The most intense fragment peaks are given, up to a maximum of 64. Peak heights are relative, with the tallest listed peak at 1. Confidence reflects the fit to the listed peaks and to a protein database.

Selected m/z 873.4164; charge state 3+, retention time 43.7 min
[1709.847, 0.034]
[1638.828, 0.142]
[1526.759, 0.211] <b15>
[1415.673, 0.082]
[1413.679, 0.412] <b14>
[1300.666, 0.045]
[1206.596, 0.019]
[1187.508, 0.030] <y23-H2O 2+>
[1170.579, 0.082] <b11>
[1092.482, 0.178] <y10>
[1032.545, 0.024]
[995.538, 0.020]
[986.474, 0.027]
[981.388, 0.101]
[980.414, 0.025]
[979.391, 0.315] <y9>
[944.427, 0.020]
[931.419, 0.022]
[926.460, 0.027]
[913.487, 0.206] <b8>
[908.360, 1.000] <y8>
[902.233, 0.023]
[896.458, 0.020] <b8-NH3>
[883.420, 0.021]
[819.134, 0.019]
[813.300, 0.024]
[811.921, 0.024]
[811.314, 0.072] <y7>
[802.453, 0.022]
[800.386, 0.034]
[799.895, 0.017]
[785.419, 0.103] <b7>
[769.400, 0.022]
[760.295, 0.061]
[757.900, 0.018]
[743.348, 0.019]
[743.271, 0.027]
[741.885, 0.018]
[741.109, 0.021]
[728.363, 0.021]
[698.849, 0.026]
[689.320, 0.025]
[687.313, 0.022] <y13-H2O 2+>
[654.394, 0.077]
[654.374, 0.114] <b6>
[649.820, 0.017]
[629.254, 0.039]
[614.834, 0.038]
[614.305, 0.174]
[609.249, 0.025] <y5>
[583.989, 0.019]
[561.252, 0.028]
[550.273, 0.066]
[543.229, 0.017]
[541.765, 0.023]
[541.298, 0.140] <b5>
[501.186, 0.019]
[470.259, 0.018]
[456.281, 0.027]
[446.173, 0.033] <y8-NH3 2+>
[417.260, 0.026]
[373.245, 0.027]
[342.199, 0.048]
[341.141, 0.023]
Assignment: LIEQGLMQADAGADILAPSDMMDGR - high
Modified residues: none | Mass error: +3.3 ppm | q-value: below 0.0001 | Source protein: Delta-aminolevulinic acid dehydratase (CCNA_01409, A0A0H3C809) | Organism: Caulobacter vibrioides

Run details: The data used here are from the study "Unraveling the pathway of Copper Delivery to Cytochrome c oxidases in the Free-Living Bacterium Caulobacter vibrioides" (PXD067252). The sample originates from Caulobacter vibrioides NA1000. Conditions of this sample: strain: NA1000; material: whole cells. The peptides come from proteins digested with trypsin. MS instrument: timsTOF Pro.